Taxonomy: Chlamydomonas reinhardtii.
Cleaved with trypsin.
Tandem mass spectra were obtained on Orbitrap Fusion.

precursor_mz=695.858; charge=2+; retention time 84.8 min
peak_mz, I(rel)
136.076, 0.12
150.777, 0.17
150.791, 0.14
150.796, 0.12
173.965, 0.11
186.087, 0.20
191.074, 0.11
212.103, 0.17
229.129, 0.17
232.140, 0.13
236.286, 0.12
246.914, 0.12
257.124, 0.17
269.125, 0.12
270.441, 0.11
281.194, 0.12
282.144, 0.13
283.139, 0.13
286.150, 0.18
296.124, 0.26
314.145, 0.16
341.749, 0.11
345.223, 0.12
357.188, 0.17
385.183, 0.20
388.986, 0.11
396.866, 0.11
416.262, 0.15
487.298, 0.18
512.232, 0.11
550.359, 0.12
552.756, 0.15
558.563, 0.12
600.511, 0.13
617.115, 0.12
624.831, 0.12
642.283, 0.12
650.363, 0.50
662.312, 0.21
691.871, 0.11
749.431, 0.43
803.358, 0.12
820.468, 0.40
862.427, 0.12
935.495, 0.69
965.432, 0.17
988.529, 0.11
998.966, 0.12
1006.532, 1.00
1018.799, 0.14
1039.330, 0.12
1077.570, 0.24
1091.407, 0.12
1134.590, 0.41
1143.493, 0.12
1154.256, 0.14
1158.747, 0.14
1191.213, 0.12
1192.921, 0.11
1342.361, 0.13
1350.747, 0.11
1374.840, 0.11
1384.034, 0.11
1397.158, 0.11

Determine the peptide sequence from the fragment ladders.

The precursor's neutral mass is 1389.701 Da, given m/z 695.858 and charge 2+.

From a start of water plus a proton (19.018), the y ions read from the C-terminal end:
y2 232.140: +213.122 = possibly G + R, or N + V
y3 345.223: +113.083 = L/I
y4 416.262: +71.039 = A
y5 487.298: +71.036 = A
y6 650.363: +163.065 = Y
y7 749.431: +99.068 = V
y8 820.468: +71.037 = A
y9 935.495: +115.027 = D
y10 1006.532: +71.037 = A
y11 1077.570: +71.038 = A
y12 1134.590: +57.020 = G
Gap between the last y ion and the whole peptide (MH+): 256.12 = possibly Q + Q

For the b series, read from the N-terminus and start from a proton (1.007):
b ion 186.087: +185.080 = possibly A + N, or G + Q
b ion 257.124: +71.037 = A
b ion 314.145: +57.021 = G
b ion 385.183: +71.038 = A
b ion 642.283: +257.100 = possibly A + W, or E + Q

These steps get as far as [185.080]AGAADAVYAAL[213.122], leaving the gaps open. L = Leu or Ile.

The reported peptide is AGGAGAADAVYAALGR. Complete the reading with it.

AGG accounts for the 185.080 gap (calc. 185.080).
GR accounts for the 213.122 gap (calc. 213.123).
Its calculated mass is 1389.700 Da, and the precursor gives 1389.701.

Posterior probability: 0.99
Fragment matches: 136.076 [imm Y] | 186.087 [b3] | 229.129 [a4] | 232.140 [y2] | 257.124 [b4] | 286.150 [a5] | 314.145 [b5] | 345.223 [y3] | 357.188 [a6] | 385.183 [b6] | 416.262 [y4] | 487.298 [y5] | 642.283 [b9] | 650.363 [y6] | 749.431 [y7] | 820.468 [y8] | 935.495 [y9] | 988.529 [y10-H2O] | 1006.532 [y10] | 1077.570 [y11] | 1134.590 [y12]